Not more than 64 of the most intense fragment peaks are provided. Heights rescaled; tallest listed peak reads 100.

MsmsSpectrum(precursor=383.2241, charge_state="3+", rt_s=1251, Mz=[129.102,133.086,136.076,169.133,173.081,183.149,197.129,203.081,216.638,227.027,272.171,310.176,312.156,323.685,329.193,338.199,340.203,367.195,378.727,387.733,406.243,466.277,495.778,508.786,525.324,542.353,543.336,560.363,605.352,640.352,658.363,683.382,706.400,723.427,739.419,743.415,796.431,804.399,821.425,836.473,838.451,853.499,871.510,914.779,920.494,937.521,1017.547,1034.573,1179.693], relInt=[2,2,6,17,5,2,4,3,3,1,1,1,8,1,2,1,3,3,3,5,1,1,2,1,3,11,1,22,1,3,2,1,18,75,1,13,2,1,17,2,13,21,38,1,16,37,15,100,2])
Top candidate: LPVDTRRKY
Assignment confidence: 99%
Not ruled out: none
Modified residues: none; Intensity explained: 69%; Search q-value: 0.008; From protein: 1-phosphatidylinositol 4,5-bisphosphate phosphodiesterase beta-3 (PLCB3, Q01970); Protein's organism: Homo sapiens
Explained peaks:
  136.076 Y immonium
  169.133 int. PV-CO
  183.149 a2+
  197.129 int. PV
  310.176 y2+
  312.156 int. PVD
  466.277 y3+
  508.786 y8-H2O++
  542.353 int. TRRK
  605.352 y4-NH3+
  706.400 y5-NH3+
  723.427 y5+
  821.425 y6-NH3+
  838.451 y6+
  920.494 y7-NH3+
  937.521 y7+
  1017.547 y8-NH3+
  1034.573 y8+

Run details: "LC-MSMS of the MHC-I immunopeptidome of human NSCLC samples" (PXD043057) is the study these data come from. Material from Homo sapiens was analysed. Recorded for this sample: material: lung tumor tissue; clinical group: non-small cell lung carcinoma; extract: MHC class I immunoprecipitation (W6/32), eluted peptides. Which protease was used? None; the peptides were measured undigested. The mass spectrometer used for acquisition was orbitrap.